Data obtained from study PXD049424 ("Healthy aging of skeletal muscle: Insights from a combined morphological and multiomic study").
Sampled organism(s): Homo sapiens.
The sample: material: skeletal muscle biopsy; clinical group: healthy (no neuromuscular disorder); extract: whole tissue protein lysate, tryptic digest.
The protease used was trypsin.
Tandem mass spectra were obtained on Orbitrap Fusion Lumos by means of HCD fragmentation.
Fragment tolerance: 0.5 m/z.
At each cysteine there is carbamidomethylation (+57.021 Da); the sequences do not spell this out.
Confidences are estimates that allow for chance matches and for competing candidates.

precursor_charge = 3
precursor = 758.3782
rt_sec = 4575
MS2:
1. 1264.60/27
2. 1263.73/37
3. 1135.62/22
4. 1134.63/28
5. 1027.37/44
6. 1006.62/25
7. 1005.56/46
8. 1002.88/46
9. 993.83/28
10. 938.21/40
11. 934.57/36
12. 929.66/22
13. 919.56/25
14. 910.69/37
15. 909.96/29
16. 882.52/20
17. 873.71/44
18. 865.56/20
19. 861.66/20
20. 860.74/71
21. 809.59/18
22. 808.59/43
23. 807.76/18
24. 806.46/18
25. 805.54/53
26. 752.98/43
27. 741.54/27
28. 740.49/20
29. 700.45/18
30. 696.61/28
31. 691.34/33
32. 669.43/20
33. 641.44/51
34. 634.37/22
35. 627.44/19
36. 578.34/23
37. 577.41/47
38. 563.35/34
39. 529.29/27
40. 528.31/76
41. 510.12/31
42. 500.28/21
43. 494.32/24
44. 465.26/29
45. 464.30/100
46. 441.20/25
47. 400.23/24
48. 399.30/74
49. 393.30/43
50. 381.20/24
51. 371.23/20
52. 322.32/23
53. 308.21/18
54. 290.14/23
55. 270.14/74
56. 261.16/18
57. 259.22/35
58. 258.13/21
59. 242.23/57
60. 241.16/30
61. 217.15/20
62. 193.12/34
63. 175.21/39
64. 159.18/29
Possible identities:
1) (+27.99)-LQEEIQLKEEAENNLAAFR | 85%
Modifications: formylation on the N-terminus
Chemical formula: C98H157N27O35
Backbone bonds with an ion: 17 of 18
Stretches of unproven order: L1-Q2
Peak annotations:
175.21	y(1)
242.23	a(2)
270.14	b(2)
322.32	y(2)
371.23	a(3)
381.20	b(3)-H2O
393.30	y(3)
399.30	b(3)
400.23	b(3) isotope
464.30	y(4)
465.26	y(4) isotope
494.32	y(9)-H2O^2
500.28	a(4)
528.31	b(4)
529.29	b(4) isotope
577.41	y(5)
578.34	y(5) isotope
641.44	b(5)
691.34	y(6)
696.61	y(12)^2
752.98	y(13)^2
805.54	y(7)
806.46	y(7) isotope
873.71	y(15)^2
882.52	b(7)
934.57	y(8)
938.21	y(16)^2
1002.88	y(17)^2
1005.56	y(9)
1006.62	y(9) isotope
1134.63	y(10)
1135.62	y(10) isotope
1263.73	y(11)
1264.60	y(11) isotope